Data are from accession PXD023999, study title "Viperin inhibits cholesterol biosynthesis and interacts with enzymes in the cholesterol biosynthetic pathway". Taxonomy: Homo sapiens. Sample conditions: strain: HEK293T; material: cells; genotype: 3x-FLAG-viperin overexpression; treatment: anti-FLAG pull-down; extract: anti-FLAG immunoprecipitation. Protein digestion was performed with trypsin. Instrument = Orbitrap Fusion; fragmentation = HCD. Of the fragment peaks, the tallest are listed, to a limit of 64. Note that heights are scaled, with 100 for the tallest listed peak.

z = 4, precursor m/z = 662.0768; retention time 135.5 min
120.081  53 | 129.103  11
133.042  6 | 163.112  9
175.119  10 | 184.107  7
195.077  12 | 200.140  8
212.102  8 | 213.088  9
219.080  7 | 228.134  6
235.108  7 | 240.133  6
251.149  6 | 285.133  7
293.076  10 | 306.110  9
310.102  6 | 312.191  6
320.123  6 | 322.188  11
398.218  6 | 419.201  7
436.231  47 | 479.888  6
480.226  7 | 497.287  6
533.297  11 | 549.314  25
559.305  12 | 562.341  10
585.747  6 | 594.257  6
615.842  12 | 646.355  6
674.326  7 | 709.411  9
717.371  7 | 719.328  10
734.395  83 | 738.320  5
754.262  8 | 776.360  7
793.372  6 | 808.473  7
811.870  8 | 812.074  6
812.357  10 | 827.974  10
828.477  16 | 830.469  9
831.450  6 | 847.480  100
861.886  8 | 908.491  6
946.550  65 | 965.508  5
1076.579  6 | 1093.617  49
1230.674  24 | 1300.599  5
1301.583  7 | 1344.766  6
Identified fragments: 120.081 is imm(F) | 133.042 is imm(C(cam)) | 175.119 is y1+ | 195.077 is b2-H2O+ | 200.140 is int. NI-CO | 213.088 is b2+ | 228.134 is int. NI | 251.149 is int. IH | 285.133 is int. HF | 310.102 is b3-H2O+ | 312.191 is int. PTI | 322.188 is y2+ | 398.218 is int. IHF | 419.201 is y3-NH3+ | 436.231 is y3+ | 497.287 is int. IHFV | 549.314 is y4+ | 615.842 is y10++ | 717.371 is y6-NH3+ | 734.395 is y6+ | 827.974 is y14++ | 828.477 is y14++ isotope | 847.480 is y7+ | 946.550 is y8+ | 965.508 is y16++ | 1093.617 is y9+ | 1230.674 is y10+
Best candidate: N[Deamidated]PDMEKDC[Carbamidomethyl]PTIIHFVLANINFR (65%)
Neutral mass: 2644.278 Da